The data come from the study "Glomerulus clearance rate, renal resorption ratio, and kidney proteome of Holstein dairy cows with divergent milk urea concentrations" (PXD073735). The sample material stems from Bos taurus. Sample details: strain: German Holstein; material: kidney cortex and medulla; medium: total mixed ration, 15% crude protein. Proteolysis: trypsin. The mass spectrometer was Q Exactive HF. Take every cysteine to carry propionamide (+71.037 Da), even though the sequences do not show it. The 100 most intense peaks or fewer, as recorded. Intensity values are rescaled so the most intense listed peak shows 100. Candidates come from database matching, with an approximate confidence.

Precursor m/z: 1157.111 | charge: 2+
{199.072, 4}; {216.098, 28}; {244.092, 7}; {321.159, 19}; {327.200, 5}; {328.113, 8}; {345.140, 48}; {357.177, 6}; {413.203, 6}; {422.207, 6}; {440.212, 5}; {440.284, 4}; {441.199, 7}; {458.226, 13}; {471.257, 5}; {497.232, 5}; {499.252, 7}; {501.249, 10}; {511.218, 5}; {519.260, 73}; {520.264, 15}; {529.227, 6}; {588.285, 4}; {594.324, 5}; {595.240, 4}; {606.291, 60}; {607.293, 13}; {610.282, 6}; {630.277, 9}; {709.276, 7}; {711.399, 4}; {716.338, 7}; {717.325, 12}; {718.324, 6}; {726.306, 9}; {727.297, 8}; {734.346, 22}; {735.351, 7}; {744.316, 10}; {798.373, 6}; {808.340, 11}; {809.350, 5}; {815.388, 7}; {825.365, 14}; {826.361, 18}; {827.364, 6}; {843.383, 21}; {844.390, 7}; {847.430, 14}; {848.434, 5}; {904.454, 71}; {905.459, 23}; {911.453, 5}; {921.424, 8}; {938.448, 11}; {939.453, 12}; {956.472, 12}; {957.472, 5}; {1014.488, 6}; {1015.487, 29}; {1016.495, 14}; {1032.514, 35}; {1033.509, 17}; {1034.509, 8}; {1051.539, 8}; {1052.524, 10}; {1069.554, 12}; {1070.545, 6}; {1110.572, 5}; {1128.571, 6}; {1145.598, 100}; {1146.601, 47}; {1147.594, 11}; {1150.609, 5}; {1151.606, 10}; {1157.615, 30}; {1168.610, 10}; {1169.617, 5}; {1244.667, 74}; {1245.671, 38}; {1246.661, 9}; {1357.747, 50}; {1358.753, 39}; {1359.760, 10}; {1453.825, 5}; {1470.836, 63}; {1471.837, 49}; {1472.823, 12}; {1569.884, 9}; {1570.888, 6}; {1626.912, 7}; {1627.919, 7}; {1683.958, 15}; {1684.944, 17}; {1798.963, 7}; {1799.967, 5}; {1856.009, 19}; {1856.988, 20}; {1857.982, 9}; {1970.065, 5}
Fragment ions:
y_2	321.159
y_3	422.207
y_4	519.260
y_5	606.291
y_6	734.346
y_7	847.430
y_8	904.454
y_9	1032.514
y_10	1145.598
y_11	1244.667
y_12	1357.747
y_13	1470.836
y_14	1569.884
y_15	1626.912
y_16	1683.958
y_17	1798.963
y_18	1856.009
b_2	216.098
b_3	345.140
b_4	458.226
b_6	630.277
b_8	744.316
b_9	843.383
b_10	956.472
b_11	1069.554
b_12	1168.610
y_4-18	501.249
y_5-18	588.285
y_6-18	716.338
y_6-17	717.325
y_9-18	1014.488
y_9-17	1015.487
y_10-17	1128.571
y_13-17	1453.825
b_2-17	199.072
b_3-17	328.113
b_4-18	440.212
b_4-17	441.199
b_5-18	497.232
b_8-18	726.306
b_8-17	727.297
b_9-18	825.365
b_9-17	826.361
b_10-18	938.448
b_10-17	939.453
b_11-18	1051.539
b_11-17	1052.524
b_12-18	1150.609
b_12-17	1151.606
a_9	815.388
int(NE)	244.092
int(GGVL)	327.200
int(NEL)	357.177
y_4 isotope	520.264
y_5 isotope	607.293
y_6-17 isotope	718.324
y_6 isotope	735.351
b_9-17 isotope	827.364
b_9 isotope	844.390
y_7 isotope	848.434
y_8 isotope	905.459
b_10 isotope	957.472
y_9-17 isotope	1016.495
y_9 isotope	1033.509
y_9 2nd isotope	1034.509
y_10 isotope	1146.601
y_10 2nd isotope	1147.594
b_12 isotope	1169.617
y_11 isotope	1245.671
y_12 isotope	1358.753
y_12 2nd isotope	1359.760
y_13 isotope	1471.837
y_14 isotope	1570.888
y_15 isotope	1627.919
y_17 isotope	1799.967
Likeliest peptide: TNELGDGGVLLVLQGLQSPTCK (confidence 99%)
Formula: C99H169N27O34S; Share of listed intensity explained: 87%; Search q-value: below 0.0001; Taxon: Bos taurus; Measured neutral mass: 2312.207 Da